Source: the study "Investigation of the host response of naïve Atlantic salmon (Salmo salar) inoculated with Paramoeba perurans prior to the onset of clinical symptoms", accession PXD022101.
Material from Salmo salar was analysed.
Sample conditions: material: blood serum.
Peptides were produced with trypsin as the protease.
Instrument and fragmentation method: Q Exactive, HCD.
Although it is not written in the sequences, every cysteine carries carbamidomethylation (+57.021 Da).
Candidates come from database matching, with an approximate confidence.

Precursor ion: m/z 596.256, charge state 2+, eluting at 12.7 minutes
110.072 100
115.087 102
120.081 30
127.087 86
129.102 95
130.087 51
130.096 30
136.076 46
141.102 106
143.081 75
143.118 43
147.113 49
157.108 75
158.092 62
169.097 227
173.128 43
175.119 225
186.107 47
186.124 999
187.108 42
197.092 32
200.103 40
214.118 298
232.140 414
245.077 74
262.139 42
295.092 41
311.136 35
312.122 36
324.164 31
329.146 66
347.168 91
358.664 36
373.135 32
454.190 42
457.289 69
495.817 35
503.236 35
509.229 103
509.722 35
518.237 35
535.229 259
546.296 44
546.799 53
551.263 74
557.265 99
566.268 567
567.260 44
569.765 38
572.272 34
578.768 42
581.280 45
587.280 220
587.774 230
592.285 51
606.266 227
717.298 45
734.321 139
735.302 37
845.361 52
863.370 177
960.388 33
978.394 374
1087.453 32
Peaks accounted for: 175.119: y_1+ | 232.140: y_2+ | 347.168: y_3+ | 535.229: y_5+ | 606.266: y_6+ | 734.321: y_7+ | 863.370: y_8+ | 978.394: y_9+ | 214.118: b_2+ | 329.146: b_3+ | 157.108: y_1-H2O+ | 158.092: y_1-NH3+ | 717.298: y_7-NH3+ | 358.664: y_7-H2O++ | 197.092: b_2-NH3+ | 311.136: b_3-H2O+ | 312.122: b_3-NH3+ | 186.124: a_2+ | 200.103: internal QA | 245.077: internal DE | 373.135: internal DEQ
Assignment: NVDEQAGMDGR
Assignment confidence: secure, 99%
Modifications: none
Molecular formula: C45H74N16O20S
Bonds covered: 8 of 10
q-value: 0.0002